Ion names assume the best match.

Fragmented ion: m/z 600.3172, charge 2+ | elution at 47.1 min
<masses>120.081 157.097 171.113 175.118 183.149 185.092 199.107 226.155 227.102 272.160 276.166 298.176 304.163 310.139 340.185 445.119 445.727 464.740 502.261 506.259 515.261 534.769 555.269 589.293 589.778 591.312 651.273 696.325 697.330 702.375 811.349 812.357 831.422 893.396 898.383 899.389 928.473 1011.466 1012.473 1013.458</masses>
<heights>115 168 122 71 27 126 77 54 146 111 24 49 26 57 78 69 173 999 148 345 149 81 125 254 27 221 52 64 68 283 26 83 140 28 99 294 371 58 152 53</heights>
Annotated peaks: y1 = 175.118; y2 = 304.163; y4 = 502.261; y5 = 589.293; y6 = 702.375; y7 = 831.422; y8 = 928.473; y8^2 = 464.740; y9^2 = 515.261; b2 = 171.113; b3 = 272.160; y9-18^2 = 506.259; y10-18^2 = 534.769; prec-18^2 = 591.312; internal-SP-28 = 157.097; internal-SP = 185.092; internal-TP = 199.107; internal-PE = 227.102; internal-LSP = 298.176; internal-PEL = 340.185
Hits:
- LGTPELSPTER, 0.99
Calculated mass: 1198.6194 Da | Error: +0.4 ppm | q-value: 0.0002 | Organism: Rattus norvegicus | Neutral mass: 1198.620 Da | Residues whose order the peaks leave open: L1-G2, P8-T9

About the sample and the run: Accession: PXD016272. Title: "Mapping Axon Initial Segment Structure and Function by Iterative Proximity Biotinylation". Sample species: Rattus norvegicus. The study maps the proteome of the neuronal axon initial segment by proximity biotinylation in cultured rat hippocampal neurons. BirA* was fused to NF186, Ndel1 or Trim46 to target membrane, cytosolic and microtubule compartments, with a non-targeted mutant (NF186 lacking FIGQY) or a reversed fusion orientation as comparison. Biotinylated proteins were captured on streptavidin and quantified by spectral counts. The sample: strain: Sprague-Dawley; material: primary hippocampal neurons; extract: streptavidin pull-down of biotinylated proteins. Digestion enzyme: trypsin. These are HCD spectra.